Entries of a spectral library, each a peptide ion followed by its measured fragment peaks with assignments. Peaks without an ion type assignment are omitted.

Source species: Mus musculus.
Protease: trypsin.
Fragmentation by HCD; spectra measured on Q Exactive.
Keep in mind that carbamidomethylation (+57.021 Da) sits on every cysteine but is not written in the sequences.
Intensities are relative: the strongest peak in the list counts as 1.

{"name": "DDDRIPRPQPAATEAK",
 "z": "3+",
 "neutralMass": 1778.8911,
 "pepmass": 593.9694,
 "masses": [781.879,218.150,129.102,147.113,517.287,130.086,817.397,555.629,717.357,588.299,478.945,583.318,200.140,687.365,434.717,708.357,772.879,102.055,587.969,615.276,639.859,547.278,912.467,773.366,502.190,631.317,766.901,483.246,485.161],
 "heights": [1.00,0.87,0.65,0.57,0.53,0.32,0.32,0.22,0.21,0.17,0.16,0.15,0.12,0.12,0.10,0.09,0.09,0.09,0.08,0.06,0.06,0.06,0.06,0.05,0.05,0.04,0.04,0.04,0.04],
 "ann": ["b14^2","y2","y1-H2O","y1","y14^3","y1-NH3","b15^2","y15^3","b13^2","precursor-NH3^3","y13^3","y11^2","y2-H2O","y7","b7^2","b13-H2O^2","b14-H2O^2","imm. E","precursor-H2O^3","b5","y12^2","b9^2","y9","b14-NH3^2","b4","b11^2","y14-NH3^2","b8^2","b4-NH3"]}
ID confidence: almost certain, 99%